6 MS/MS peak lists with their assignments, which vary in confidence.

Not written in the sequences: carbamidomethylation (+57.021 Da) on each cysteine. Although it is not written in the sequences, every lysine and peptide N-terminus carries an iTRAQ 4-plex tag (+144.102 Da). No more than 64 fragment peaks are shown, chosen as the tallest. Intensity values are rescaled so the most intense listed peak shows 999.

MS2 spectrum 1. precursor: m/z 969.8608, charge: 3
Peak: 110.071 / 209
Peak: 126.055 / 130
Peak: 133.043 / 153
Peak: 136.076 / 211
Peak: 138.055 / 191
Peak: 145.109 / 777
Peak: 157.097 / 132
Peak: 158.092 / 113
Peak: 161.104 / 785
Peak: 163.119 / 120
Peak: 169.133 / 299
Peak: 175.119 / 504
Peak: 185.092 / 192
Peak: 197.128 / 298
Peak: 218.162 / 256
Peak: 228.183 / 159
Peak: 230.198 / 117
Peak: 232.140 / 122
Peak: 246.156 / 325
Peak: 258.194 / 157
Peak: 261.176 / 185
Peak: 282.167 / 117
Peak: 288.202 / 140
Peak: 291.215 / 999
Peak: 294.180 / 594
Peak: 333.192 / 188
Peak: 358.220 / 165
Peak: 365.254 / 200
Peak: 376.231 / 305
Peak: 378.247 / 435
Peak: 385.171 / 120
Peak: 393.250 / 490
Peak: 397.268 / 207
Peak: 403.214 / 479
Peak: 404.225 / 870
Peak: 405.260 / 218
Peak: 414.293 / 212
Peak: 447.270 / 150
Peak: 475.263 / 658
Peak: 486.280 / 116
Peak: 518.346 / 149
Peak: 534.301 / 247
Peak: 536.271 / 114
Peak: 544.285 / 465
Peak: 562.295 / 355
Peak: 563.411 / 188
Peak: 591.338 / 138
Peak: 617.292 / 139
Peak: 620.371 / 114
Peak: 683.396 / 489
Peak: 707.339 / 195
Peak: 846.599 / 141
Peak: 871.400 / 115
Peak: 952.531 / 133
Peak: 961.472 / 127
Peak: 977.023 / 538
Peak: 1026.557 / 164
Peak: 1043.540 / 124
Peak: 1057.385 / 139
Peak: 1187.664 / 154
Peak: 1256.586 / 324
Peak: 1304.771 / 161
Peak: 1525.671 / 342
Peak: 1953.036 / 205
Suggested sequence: TSAASPPVVPSAEQPRPIVEEELSK with an M+1 precursor
Match confidence: 0.90
Alternative assignments: none
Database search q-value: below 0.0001
Assignments:
ion	m/z
y1	291.22
b3	404.23
cleaved tag	145.11
b4	475.26
int. PPV	294.18
y16^2	977.02
int. PPVV	393.25
b5-H2O	544.29
y2	378.25
b5	562.30
b1	246.16
a3	376.23
a1	218.16
a5	534.30
y16	1953.04
b2	333.19
y17^2	1026.56
y9	1187.66
a4	447.27
int. PSAE	385.17
y4	620.37

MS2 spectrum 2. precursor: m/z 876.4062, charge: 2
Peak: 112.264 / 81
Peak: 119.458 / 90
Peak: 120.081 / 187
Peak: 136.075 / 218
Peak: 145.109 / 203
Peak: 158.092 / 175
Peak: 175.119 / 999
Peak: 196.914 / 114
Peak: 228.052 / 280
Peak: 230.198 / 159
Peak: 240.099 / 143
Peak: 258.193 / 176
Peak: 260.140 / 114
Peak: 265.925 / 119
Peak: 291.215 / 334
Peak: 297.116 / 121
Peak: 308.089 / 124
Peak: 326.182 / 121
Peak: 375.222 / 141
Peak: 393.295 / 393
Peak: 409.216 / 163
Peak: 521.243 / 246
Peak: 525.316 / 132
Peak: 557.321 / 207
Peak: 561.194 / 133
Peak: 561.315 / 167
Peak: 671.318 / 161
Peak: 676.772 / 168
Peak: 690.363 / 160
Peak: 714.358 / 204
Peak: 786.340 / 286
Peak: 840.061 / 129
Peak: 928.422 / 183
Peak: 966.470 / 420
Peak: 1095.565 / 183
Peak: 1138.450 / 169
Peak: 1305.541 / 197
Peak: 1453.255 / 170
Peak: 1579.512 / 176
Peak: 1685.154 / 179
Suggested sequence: IEFDDFEECLLR + a sodium ion in place of a proton (+21.982 Da) (site open)
Match confidence: 0.90
Alternative assignments: none
Assignments:
ion	m/z
y1	175.12
y7	966.47
b5	786.34
cleaved tag	145.11
imm. F	120.08
b1	258.19
y1-NH3	158.09
y4	561.32
b2	409.22
b4	671.32
y5	690.36
a1	230.20

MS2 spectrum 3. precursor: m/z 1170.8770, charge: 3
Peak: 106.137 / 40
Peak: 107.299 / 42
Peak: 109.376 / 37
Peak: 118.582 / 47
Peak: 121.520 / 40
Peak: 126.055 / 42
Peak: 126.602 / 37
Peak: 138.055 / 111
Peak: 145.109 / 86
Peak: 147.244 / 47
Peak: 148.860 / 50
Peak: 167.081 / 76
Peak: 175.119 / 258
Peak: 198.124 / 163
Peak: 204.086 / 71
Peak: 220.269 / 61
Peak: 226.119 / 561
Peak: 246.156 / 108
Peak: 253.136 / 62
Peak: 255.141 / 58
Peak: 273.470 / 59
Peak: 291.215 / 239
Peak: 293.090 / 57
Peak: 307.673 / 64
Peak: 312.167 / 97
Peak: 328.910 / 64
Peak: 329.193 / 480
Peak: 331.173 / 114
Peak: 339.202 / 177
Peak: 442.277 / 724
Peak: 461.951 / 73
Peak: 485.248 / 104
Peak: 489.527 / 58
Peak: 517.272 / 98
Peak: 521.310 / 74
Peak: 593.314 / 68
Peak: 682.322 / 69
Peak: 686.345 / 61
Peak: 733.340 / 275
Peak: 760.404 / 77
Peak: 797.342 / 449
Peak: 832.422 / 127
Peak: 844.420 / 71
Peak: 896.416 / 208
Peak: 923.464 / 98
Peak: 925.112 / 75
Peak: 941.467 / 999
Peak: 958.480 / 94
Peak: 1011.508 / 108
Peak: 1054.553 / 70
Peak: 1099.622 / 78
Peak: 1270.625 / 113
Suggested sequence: TTSTM[+15.9949]DVSTDSEDVPQLSGQSEIPSAEDLPGR with an M+1 precursor
Match confidence: 0.85
Alternative assignments: none
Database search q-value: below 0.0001
Assignments:
ion	m/z
y9	941.47
y4	442.28
int. PQ	226.12
y3	329.19
b6	797.34
y1	175.12
b7	896.42
int. PQL	339.20
int. PQ-CO	198.12
b7-CH4SO	832.42
y12	1270.63
b1	246.16
b4-H2O	517.27
y9-H2O	923.46
y3-NH3	312.17
cleaved tag	145.11
y8	844.42
y10	1054.55
b5	682.32
y6	686.35

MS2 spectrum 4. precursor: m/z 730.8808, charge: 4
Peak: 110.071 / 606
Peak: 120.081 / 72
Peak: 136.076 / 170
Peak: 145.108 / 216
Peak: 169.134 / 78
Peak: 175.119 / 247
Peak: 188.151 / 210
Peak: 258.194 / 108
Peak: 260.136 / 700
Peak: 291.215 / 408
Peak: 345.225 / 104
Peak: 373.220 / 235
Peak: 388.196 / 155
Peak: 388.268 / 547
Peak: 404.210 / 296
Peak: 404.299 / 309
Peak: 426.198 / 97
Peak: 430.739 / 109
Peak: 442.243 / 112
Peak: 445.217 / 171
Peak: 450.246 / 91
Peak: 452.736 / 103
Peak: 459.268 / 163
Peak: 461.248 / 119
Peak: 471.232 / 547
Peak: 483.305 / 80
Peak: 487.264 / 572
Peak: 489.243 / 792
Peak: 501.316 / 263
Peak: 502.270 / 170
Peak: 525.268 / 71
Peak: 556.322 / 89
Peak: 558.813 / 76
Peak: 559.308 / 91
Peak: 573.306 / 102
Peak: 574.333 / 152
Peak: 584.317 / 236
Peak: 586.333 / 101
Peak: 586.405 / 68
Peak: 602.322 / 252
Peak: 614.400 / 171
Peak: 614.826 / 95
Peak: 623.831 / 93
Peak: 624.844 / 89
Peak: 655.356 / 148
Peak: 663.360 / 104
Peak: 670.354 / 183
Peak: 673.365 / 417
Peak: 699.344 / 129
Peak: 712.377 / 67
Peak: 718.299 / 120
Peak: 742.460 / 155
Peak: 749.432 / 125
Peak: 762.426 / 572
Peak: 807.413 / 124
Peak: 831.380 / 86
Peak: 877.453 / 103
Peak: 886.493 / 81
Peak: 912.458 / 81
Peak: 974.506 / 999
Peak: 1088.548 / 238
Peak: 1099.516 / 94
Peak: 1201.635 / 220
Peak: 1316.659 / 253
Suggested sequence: LVSGIQHPGSAGVYETTQHFM[+15.9949]DIK with an M+1 precursor
Match confidence: 0.75
Alternative assignments: LVSGIQHP[+15.9949]GSAGVYETTQHFMDIK with an M+1 precursor, probability 0.05
Localization is not certain.
Assignments (top candidate):
ion	m/z
imm. H	110.07
y1	291.22
y2	404.30
b4	501.32
cleaved tag	145.11
b5	614.40
imm. Y	136.08
b6	742.46
y5-CH4SO	749.43
b1	258.19
b12^2	624.84
y6-CH4SO	886.49
b4-H2O	483.31
imm. F	120.08
a5	586.41

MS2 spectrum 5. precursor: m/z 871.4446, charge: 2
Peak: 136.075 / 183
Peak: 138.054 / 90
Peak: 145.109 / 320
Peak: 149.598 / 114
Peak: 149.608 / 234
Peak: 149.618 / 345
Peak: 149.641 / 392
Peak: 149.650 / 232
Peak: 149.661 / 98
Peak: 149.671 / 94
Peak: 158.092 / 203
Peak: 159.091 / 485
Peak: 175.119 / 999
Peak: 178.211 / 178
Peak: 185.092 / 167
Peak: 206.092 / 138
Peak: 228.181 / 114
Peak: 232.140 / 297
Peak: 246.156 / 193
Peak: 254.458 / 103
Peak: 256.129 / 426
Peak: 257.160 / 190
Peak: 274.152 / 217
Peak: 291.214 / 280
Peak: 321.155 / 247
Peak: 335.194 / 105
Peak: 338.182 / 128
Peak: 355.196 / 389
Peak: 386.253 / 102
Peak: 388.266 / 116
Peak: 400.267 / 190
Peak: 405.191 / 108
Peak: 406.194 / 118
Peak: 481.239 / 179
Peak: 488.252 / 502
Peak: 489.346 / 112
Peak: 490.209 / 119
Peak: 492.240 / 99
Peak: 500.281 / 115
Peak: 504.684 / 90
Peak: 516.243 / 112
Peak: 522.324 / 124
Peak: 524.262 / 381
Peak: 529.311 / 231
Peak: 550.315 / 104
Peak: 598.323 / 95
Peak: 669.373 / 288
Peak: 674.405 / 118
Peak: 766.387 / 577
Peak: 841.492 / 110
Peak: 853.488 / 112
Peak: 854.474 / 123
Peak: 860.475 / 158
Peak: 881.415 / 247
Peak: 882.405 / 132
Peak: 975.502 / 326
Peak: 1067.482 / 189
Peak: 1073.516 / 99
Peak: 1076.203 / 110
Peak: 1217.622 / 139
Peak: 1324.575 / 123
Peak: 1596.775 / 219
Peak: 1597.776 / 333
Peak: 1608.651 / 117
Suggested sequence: KQEADDLEWYR with an M+1 precursor
Match confidence: 0.99
Alternative assignments: none
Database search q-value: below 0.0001
Assignments:
ion	m/z
y1	175.12
y5	766.39
b6^2	488.25
imm. W	159.09
y3	524.26
b6	975.50
cleaved tag	145.11
y2-NH3	321.16
y6	881.42
y1-NH3	158.09
y8	1067.48
imm. Y	136.08
b5	860.48
b8	1217.62
y2	338.18
y10	1324.58
y7-NH3^2	490.21
b3	674.41

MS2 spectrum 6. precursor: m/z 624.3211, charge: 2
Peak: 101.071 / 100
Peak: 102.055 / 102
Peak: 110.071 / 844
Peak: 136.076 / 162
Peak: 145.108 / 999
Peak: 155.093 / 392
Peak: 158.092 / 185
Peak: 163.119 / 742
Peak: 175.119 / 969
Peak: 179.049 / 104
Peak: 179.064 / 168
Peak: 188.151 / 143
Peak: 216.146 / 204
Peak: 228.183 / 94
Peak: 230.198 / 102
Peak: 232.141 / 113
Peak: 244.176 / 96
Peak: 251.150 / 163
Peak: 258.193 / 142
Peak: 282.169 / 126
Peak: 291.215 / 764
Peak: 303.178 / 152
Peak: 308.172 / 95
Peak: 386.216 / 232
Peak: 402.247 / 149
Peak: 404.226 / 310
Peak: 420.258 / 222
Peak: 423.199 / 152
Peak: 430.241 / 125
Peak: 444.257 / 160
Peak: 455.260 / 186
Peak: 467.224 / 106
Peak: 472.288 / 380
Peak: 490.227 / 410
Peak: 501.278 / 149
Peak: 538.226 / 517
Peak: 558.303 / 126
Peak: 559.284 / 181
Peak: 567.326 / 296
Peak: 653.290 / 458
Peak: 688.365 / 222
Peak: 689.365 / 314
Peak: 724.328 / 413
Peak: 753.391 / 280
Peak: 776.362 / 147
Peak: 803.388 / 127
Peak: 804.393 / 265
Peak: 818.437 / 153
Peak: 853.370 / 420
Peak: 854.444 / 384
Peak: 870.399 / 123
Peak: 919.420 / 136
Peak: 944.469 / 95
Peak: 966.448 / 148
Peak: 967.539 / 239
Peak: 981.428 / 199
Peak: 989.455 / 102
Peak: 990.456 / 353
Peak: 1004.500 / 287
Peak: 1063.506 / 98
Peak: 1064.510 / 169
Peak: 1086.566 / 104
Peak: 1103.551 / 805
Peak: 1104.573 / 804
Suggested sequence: LADDSEPTVR with an M+1 precursor
Match confidence: 0.99
Alternative assignments: none
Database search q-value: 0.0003
Assignments:
ion	m/z
cleaved tag	145.11
y1	175.12
y4	472.29
y9 iso1	990.46
y6 iso1	689.37
y7 iso1	804.39
y6	688.37
y4-NH3	455.26
y1-NH3	158.09
b4	559.28
b3	444.26
b1	258.19
y7	803.39
y9	989.46
a1	230.20
imm. E	102.06

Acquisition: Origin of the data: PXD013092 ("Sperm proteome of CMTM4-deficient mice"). Organism of origin: Mus musculus. Recorded for this sample: material: sperm; itraq mix: Cmtm4 knockout and wild type. Digestion of the proteins employed trypsin. Acquired on Q Exactive.